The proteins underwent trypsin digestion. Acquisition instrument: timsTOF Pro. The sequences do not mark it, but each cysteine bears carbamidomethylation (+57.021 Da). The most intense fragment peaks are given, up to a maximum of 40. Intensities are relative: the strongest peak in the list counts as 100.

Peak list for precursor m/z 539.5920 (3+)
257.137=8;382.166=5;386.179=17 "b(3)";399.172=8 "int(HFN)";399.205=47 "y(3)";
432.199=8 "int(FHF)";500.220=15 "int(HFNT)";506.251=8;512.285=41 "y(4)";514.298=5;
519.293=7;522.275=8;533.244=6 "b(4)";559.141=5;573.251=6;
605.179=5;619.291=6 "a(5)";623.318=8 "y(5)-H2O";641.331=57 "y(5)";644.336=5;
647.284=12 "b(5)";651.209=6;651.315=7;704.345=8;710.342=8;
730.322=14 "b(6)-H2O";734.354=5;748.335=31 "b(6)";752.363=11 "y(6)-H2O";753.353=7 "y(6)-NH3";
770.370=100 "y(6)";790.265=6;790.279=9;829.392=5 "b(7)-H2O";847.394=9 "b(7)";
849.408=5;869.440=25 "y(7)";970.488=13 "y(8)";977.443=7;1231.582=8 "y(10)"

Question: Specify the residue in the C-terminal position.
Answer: Arginine (R).

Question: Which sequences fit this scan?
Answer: TFHFNTVEEIHSR
Match probability: 99%
Also possible: n/a